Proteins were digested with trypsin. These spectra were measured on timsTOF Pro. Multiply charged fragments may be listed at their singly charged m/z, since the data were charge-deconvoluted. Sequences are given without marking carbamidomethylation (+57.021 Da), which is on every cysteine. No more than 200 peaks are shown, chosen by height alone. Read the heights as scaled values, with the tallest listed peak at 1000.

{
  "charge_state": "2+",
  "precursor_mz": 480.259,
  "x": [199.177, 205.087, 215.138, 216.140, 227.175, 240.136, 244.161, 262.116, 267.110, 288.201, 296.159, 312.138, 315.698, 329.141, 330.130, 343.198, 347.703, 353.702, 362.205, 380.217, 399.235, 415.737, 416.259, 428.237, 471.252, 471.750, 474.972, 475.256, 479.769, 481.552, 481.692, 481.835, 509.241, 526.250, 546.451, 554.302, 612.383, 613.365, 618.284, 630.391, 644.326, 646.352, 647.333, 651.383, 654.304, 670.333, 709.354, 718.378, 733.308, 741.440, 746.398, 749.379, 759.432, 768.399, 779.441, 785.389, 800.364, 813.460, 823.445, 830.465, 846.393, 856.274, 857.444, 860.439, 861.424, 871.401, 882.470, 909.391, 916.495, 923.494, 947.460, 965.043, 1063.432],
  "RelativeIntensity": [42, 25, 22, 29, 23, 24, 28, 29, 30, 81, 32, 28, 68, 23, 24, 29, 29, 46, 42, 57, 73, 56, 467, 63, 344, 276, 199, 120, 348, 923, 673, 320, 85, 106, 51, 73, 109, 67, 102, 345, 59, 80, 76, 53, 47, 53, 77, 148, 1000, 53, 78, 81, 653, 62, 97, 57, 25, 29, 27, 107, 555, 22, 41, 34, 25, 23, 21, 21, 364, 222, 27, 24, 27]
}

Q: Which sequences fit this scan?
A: EAEK(hib)QLR
How sure: 90%
Close rivals: none

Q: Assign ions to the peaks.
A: 288.201 -> y2; 315.698 -> y4^2; 330.130 -> b3; 380.217 -> y5^2; 399.235 -> y3-NH3; 415.737 -> y6^2; 416.259 -> y3; 471.252 -> p-H2O^2; 471.750 -> p-H2O^2 M+1; 526.250 -> b4-H2O; 613.365 -> y4-NH3; 630.391 -> y4; 654.304 -> b5-H2O; 759.432 -> y5; 785.389 -> b6; 830.465 -> y6